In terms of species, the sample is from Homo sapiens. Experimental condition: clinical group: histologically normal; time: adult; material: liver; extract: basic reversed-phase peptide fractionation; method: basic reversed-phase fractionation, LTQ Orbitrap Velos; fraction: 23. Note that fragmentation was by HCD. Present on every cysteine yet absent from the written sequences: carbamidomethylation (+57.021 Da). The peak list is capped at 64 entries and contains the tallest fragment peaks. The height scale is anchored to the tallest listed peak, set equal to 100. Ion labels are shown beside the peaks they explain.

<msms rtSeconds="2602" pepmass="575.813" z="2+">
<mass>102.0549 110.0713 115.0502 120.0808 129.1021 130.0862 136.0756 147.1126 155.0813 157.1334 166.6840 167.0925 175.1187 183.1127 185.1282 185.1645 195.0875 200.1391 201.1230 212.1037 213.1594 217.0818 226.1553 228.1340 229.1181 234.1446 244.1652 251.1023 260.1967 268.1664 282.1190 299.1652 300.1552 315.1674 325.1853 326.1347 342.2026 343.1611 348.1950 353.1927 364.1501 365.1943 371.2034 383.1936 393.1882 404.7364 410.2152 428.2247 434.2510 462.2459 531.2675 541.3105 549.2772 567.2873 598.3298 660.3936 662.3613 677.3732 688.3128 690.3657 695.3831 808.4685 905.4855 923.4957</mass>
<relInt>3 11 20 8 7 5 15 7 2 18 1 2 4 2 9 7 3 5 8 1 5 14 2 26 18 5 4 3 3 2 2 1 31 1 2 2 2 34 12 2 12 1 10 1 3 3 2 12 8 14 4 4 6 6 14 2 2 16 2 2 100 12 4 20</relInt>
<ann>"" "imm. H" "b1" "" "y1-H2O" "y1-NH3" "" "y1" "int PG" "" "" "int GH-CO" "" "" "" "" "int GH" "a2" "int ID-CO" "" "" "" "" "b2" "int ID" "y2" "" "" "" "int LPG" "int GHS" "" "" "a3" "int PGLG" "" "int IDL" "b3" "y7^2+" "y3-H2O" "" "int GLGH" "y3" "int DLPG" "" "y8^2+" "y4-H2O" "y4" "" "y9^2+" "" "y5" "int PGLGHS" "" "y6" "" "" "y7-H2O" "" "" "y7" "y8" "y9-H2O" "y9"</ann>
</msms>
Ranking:
1) (carb)-AIDLPGLGHSK [0.99]
PTMs: carbamylation on the N-terminus; Monoisotopic mass: 1149.6142 Da; Cleavages seen: 10 of 10; Species: Homo sapiens; Neutral mass: 1149.611 Da; Order taken from the database: none